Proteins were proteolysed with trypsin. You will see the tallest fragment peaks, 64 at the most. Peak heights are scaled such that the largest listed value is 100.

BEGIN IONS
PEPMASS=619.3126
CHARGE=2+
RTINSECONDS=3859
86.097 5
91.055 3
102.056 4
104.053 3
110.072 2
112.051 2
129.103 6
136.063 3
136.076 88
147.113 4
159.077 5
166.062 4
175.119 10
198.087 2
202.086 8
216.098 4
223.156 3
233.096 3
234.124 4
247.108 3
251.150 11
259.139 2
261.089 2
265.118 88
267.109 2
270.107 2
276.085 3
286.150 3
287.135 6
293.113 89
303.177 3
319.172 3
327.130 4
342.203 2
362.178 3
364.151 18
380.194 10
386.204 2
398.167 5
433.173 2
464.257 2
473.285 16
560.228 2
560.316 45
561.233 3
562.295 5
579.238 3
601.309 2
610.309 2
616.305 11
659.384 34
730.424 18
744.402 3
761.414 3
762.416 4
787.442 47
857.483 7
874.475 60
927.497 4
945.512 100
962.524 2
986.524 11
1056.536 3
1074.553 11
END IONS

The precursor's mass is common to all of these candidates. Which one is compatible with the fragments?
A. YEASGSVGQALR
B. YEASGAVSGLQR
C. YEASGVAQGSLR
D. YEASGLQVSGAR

B
Matches (b and y ions) = 8 for A, 13 for B, 9 for C and 9 for D.

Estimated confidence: 0.99
Assigned peaks: [(945.512, "y(10)"), (293.113, "b(2)"), (265.118, "a(2)"), (136.076, "imm Y"), (874.475, "y(9)"), (787.442, "y(8)"), (560.316, "y(5)"), (659.384, "y(6)"), (364.151, "b(3)"), (730.424, "y(7)"), (473.285, "y(4)"), (1074.553, "y(11)"), (175.119, "y(1)"), (287.135, "internal ASGA"), (86.097, "imm L/I"), (159.077, "internal AS"), (927.497, "y(10)-H2O"), (216.098, "internal ASG"), (102.056, "imm E"), (303.177, "y(2)"), (579.238, "b(6)"), (1056.536, "y(11)-H2O"), (286.150, "y(2)-NH3"), (561.233, "b(6)-H2O"), (433.173, "b(4)-H2O"), (198.087, "internal ASG-H2O"), (610.309, "precursor-H2O++"), (386.204, "internal SGLQ"), (464.257, "y(10)-H2O++")]